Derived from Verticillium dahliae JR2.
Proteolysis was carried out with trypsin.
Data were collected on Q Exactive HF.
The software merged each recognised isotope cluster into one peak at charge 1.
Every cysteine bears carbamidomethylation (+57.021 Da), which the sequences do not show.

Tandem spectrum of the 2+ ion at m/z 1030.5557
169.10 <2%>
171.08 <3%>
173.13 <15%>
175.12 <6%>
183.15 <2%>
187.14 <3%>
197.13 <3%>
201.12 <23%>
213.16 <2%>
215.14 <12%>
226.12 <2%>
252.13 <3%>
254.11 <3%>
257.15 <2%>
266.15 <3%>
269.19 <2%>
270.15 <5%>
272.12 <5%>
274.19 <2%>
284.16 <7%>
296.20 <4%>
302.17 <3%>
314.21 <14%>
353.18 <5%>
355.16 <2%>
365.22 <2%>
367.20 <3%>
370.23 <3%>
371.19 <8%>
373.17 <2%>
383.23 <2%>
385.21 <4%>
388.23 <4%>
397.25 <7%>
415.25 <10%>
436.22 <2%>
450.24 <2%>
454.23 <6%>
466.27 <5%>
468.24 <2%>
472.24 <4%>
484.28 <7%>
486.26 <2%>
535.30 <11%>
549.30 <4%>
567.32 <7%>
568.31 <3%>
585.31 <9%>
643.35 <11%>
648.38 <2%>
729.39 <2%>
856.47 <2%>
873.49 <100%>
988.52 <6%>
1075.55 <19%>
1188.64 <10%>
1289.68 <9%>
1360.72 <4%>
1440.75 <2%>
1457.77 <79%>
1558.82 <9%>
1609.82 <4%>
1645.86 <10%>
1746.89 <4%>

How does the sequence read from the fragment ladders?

With a charge of 2+, the precursor at m/z 1030.5557 amounts to 2059.097 Da as a neutral molecule.

The y-ion series, read from the C-terminus, with a start of 19.018 (water plus a proton):
y1 175.12: +156.10 = R
y2 274.19: +99.07 = V
y3 388.23: +114.04 = N
y4 535.30: +147.07 = F
y5 648.38: +113.08 = L/I
y7 873.49: +225.11 = a mass that would fit P + Q
y8 988.52: +115.03 = D
y9 1075.55: +87.03 = S
y10 1188.64: +113.09 = L/I
y11 1289.68: +101.04 = T
y12 1360.72: +71.04 = A
y13 1457.77: +97.05 = P
y14 1558.82: +101.05 = T
y15 1645.86: +87.04 = S
y16 1746.89: +101.03 = T
Interval from the last y ion to the full peptide (MH+): 313.21 = a gap that this step does not resolve

b series from the N-terminal end, starting value H+ (1.007):
b2 201.12: +200.11 = a mass that would fit L/I + S, or T + V
b3 314.21: +113.09 = L/I
b4 415.25: +101.04 = T

Putting the steps together: (200.11 Da)LTSTPATLSD(225.11 Da)LFNVR. This is not a full sequence. Each L may be isoleucine.

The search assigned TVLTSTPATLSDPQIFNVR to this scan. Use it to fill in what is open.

Gap 200.11 -> TV (200.116)
Gap 225.11 -> PQ (225.111)
Whole peptide: calculated 2059.095 Da, measured 2059.097.

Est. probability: 99%
Annotation:
873.49  y7
1457.77  y13
201.12  b2
1075.55  y9
173.13  a2
314.21  b3
215.14  internal LT
535.30  y4
1645.86  y15
1188.64  y10
415.25  b4
1558.82  y14
1289.68  y11
371.19  internal TPAT
397.25  b4-H2O
484.28  b5-H2O
284.16  internal LTS-H2O
988.52  y8
175.12  y1
454.23  internal DPQI
270.15  internal TPA
388.23  y3
1746.89  y16
1360.72  y12
296.20  b3-H2O
197.13  internal LT-H2O
252.13  internal TPA-H2O
187.14  internal LT-CO
302.17  internal LTS
648.38  y5
856.47  y7-NH3
1440.75  y13-NH3
213.16  internal VL
729.39  y13++
169.10  internal PA
274.19  y2
226.12  internal PQ